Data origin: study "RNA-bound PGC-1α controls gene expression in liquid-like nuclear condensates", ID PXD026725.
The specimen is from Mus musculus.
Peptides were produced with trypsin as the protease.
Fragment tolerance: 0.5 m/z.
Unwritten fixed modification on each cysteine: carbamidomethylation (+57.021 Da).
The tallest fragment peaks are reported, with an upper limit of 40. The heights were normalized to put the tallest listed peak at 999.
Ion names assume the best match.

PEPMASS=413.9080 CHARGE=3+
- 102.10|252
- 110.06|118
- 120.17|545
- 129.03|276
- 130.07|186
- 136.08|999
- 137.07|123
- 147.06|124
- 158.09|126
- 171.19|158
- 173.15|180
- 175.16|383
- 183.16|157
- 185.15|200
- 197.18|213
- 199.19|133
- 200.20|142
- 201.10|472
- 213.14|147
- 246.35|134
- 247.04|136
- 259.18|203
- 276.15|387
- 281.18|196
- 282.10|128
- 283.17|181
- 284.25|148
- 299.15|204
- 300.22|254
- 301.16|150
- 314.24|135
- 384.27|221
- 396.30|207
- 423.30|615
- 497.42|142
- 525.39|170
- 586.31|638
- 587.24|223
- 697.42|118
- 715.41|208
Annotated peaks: 175.16 -> y1 +R | 276.15 -> y2 +T | 423.30 -> y3 +F | 586.31 -> y4 +Y | 715.41 -> y5 +E | 200.20 -> b2 +KA | 299.15 -> b3 +V | 525.39 -> b5 +IL | 158.09 -> y1-NH3 | 259.18 -> y2-NH3 | 183.16 -> b2-NH3 | 281.18 -> b3-H2O | 384.27 -> a4 | 120.17 -> Imm-F | 136.08 -> Imm-Y | 587.24 -> y4 M+1
Sequence: KAVILEYFTR [99%]
Formula: C59H94N14O15
Error: -0.1 ppm
Intensity explained: 56%
Backbone bonds with an ion: 7 of 9
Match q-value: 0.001
Source protein: Ribonuclease P protein subunit p29 (Pop4, Q9CR08)
Location: 54-63
Measured neutral mass: 1238.702 Da
Residues the ladder does not order: K1-A2